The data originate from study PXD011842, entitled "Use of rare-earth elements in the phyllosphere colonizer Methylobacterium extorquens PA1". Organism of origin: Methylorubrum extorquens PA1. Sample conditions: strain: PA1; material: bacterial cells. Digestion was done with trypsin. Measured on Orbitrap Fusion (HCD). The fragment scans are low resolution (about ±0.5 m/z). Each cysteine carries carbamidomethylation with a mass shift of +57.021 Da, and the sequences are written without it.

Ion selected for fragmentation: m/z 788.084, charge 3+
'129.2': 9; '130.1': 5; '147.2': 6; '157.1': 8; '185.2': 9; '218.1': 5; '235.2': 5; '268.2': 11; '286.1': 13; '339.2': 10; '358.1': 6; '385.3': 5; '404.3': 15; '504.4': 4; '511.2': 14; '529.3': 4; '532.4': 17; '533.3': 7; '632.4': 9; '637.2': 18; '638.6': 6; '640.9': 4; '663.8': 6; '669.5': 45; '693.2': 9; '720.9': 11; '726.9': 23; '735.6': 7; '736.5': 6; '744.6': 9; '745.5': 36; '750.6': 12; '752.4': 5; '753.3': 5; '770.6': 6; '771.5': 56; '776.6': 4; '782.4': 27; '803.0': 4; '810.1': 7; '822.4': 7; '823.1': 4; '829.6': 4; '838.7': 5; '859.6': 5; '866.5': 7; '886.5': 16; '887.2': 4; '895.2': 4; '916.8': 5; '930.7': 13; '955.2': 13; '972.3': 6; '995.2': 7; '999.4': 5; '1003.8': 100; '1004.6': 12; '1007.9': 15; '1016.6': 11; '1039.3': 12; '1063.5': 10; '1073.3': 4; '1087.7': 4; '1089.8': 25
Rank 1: LATAPHQGDRLDVEDLQTALAK
ID confidence: secure, 99%
Mods: none
Bond coverage: 16 of 21
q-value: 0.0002
Species: Methylorubrum extorquens
Fragment matches:
ion	m/z
y(18)++	1003.8
y(18)+++	669.5
parent-H2O+++	782.4
y(20)++	1089.8
y(20)+++	726.9
y(17)+++	637.2
y(16)++	886.5
y(17)++	955.2
b(17)++	930.7
b(3)	286.1
y(21)+++	750.6
y(19)++	1039.3
b(19)++	1016.6
b(3)-H2O	268.2
b(4)-H2O	339.2
y(7)	744.6
b(2)	185.2
y(19)+++	693.2
a(2)	157.1
y(15)++	822.4
b(15)++	810.1
b(16)++	866.5
b(12)++	638.6
y(1)	147.2
b(14)++	752.4
y(2)	218.1
y(4)-NH3	385.3
y(8)	859.6
y(10)	1087.7
b(8)	776.6
b(20)++	1073.3